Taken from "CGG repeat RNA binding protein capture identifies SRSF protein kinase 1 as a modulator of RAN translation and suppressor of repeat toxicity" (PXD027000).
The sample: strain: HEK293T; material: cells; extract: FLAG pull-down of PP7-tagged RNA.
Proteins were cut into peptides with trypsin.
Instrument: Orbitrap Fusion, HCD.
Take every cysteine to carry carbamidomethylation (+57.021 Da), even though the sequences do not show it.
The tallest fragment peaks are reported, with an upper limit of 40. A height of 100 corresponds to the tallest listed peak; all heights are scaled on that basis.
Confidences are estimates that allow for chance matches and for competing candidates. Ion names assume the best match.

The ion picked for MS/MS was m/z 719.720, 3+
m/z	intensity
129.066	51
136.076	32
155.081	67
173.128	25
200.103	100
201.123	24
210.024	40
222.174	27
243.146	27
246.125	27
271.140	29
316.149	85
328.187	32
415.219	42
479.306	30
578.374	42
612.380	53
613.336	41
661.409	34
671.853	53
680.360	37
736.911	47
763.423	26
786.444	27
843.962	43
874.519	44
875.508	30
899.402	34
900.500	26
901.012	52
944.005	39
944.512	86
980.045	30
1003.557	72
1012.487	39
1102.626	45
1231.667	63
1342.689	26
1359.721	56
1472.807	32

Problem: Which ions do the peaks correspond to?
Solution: 129.066 (b2); 136.076 (imm. Y); 173.128 (int SL-CO); 200.103 (b3); 201.123 (int SL); 222.174 (y2); 243.146 (a4); 271.140 (b4); 316.149 (int SLD); 328.187 (int LDV); 415.219 (int SLDV); 612.380 (y5); 671.853 (y11-NH3 2+); 680.360 (y11 2+); 736.911 (y12 2+); 786.444 (y13 2+); 843.962 (y14 2+); 874.519 (y7); 900.500 (y15 2+); 944.005 (y16 2+); 944.512 (y16 2+ isotope); 1003.557 (y8); 1102.626 (y9); 1231.667 (y10); 1342.689 (y11-NH3); 1359.721 (y11); 1472.807 (y12)

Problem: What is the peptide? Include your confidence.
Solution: AGAASLDVIQEVEYVK(+4)EEAK(+4) (prob. 0.99)

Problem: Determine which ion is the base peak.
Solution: You are looking at b3 at m/z 200.103, which corresponds to the first 3 residues (AGA), charge 1+.

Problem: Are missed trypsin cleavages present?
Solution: None present.

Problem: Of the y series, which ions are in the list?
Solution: y2, y5, y7, y8, y9, y10, y11, y12, y13, y14, y15 and y16.